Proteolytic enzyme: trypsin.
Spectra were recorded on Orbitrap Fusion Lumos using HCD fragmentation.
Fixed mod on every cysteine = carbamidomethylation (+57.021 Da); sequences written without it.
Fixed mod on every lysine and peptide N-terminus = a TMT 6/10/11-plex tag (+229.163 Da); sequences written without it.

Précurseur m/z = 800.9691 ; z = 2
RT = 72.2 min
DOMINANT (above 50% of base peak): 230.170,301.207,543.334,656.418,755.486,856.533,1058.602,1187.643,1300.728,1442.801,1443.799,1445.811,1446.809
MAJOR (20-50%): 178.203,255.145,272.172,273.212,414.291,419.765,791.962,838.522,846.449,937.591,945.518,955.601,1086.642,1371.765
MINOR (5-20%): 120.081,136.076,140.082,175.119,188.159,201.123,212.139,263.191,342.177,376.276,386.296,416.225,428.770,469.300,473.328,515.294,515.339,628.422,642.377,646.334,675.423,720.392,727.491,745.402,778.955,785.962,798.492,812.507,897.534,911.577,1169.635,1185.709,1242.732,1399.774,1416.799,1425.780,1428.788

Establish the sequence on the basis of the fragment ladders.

The precursor at m/z 800.9691 with charge 2+ has a neutral mass of 1599.924 Da.

y-ion ladder, read starting at the C-terminus, from H2O plus a proton (19.018):
y1 175.119: +156.101 = R
y2 272.172: +97.053 = P
y4 416.225: +144.053 = a gap (could be G + S, in either order)
y5 515.294: +99.069 = V
y6 646.334: +131.040 = M
y7 745.402: +99.068 = V
y8 846.449: +101.047 = T
y9 945.518: +99.069 = V
y10 1058.602: +113.084 = L/I
y11 1187.643: +129.041 = E
y12 1300.728: +113.085 = L/I
Difference between MH+ and the last y ion: 300.20 = A with the terminal +229.16

b ladder, starting at 1.007 for a proton, read from the N-terminus:
b1 301.207: +300.200 = A with the terminal +229.16
b2 414.291: +113.084 = L/I
b3 543.334: +129.043 = E
b4 656.418: +113.084 = L/I
b5 755.486: +99.068 = V
b6 856.533: +101.047 = T
b7 955.601: +99.068 = V
b8 1086.642: +131.041 = M
b9 1185.709: +99.067 = V
b10 1242.732: +57.023 = G
The whole peptide (MH+ - H2O) lies 340.19 above the last b ion, matching a stretch of undetermined residues

b 1242.732 plus y 272.172 differs from the neutral mass plus two protons by 87.03 = S

The matched sequence, ALELVTVMVGSPR, has a theoretical mass of 1599.922 Da. The masses do not tell L from I, so that choice is not read from the ladders.

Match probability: 99%
Fragment ions: 175.119 [y1], 201.123 [VT internal], 230.170 [tag ion], 255.145 [y2-NH3], 272.172 [y2], 273.212 [a1], 301.207 [b1], 342.177 [y3-NH3], 386.296 [a2], 414.291 [b2], 416.225 [y4], 515.294 [y5], 515.339 [a3], 543.334 [b3], 628.422 [a4], 646.334 [y6], 656.418 [b4], 727.491 [a5], 745.402 [y7], 755.486 [b5], 791.962 [precursor-H2O++], 838.522 [b6-H2O], 846.449 [y8], 856.533 [b6], 937.591 [b7-H2O], 945.518 [y9], 955.601 [b7], 1058.602 [y10], 1086.642 [b8], 1169.635 [y11-H2O], 1185.709 [b9], 1187.643 [y11], 1242.732 [b10], 1300.728 [y12]